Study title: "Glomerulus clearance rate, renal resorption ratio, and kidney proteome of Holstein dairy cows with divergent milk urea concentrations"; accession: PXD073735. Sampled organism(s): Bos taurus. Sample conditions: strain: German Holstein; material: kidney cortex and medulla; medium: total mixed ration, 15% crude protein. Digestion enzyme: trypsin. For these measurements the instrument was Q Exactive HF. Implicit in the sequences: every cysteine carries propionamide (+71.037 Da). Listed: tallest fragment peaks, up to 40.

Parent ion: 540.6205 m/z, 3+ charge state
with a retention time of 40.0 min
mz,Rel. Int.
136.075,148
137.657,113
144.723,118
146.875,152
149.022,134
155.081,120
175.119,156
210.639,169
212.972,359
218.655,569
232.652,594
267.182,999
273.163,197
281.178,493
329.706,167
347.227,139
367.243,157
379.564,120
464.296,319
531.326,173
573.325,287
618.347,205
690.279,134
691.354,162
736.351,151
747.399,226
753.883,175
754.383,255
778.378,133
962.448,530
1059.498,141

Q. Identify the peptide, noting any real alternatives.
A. LPRPPPPEM[Dioxidation]PESLK [90%]

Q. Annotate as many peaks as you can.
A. 175.119 (b3-H2O(2+)), 232.652 (b4(2+)), 281.178 (b5(2+)), 329.706 (b6(2+)), 347.227 (y3), 367.243 (b3), 464.296 (b4), 573.325 (y5), 736.351 (y6), 753.883 (y13(2+)), 754.383 (y13(2+) M+1), 962.448 (y8), 1059.498 (y9)